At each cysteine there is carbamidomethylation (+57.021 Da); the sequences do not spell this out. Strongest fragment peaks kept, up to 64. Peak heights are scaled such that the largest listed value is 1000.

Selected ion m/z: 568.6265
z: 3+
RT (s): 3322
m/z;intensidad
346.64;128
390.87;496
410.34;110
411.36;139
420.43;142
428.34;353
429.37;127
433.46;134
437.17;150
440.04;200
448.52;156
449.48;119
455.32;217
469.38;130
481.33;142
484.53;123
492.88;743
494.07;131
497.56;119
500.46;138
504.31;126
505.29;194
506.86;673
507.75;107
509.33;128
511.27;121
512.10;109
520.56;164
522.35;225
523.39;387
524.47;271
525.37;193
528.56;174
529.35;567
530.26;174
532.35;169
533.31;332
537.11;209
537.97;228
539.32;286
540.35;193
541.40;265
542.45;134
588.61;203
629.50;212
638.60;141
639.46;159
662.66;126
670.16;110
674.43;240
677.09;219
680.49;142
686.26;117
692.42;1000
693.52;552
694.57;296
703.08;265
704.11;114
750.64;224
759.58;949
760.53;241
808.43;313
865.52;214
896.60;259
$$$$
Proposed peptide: DALEHEIGFYTPIAK
Reliability: high, 99%
Chemical formula: C79H118N18O24
Calculated mass: 1702.8566 Da
Error: +0.6 ppm
Intensity explained: 42%
Bond coverage: 8 of 14
Species: Trypanosoma cruzi
Precursor neutral mass: 1702.858 Da
Peak identities: 410.34 -> y4-H2O, 420.43 -> y7^2, 428.34 -> y4, 429.37 -> y4+i, 433.46 -> b8^2, 505.29 -> y9^2, 506.86 -> b9^2 or y13^3, 529.35 -> y5, 530.26 -> y5+i, 588.61 -> b10^2, 674.43 -> y6-H2O, 692.42 -> y6, 693.52 -> y6+i, 703.08 -> y12^2, 759.58 -> y13^2, 808.43 -> b7, 865.52 -> b8, 896.60 -> y8

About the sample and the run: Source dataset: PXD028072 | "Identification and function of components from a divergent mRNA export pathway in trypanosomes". Sample from Trypanosoma cruzi Dm28c. Recorded for this sample: strain: Dm28c; treatment: pull-down bait TcSub2. Proteolysis: trypsin. The data come from LTQ Orbitrap XL ETD. Fragments were measured at unit resolution, so match them within 0.5 m/z.